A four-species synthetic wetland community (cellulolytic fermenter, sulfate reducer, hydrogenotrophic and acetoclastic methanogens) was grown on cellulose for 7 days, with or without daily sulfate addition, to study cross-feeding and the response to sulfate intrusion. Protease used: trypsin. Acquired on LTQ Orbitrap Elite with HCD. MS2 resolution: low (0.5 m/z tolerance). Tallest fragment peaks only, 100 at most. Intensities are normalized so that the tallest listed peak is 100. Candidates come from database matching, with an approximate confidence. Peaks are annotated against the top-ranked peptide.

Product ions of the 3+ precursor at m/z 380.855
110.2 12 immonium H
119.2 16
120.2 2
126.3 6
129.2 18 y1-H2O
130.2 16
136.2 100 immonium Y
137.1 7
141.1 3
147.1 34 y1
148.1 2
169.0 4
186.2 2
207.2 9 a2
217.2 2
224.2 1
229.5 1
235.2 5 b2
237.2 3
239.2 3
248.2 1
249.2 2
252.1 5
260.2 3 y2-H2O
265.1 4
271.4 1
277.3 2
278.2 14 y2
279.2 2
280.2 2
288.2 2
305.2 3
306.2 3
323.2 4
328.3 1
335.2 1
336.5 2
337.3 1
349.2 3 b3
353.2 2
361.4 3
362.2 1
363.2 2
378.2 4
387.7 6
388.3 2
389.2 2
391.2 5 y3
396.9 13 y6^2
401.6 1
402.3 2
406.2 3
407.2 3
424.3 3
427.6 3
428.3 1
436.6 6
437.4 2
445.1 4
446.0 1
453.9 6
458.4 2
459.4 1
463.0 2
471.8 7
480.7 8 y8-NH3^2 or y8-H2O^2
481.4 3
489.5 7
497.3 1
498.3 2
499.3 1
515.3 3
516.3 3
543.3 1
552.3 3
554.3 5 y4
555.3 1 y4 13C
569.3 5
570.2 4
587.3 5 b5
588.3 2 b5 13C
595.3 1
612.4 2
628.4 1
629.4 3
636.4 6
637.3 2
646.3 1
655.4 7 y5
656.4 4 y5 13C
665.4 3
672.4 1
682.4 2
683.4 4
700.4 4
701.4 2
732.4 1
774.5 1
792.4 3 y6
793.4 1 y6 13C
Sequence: YANHTYLMK
Probability: 0.99
Close rivals: none
Mods: none; Cleavages seen: 7 of 8; Source protein: Fructose-bisphosphate aldolase (Ccel_2222, B8I4R0); Position in protein: 56-64; Precursor neutral mass: 1139.543 Da; Residues the ladder does not order: Y1-A2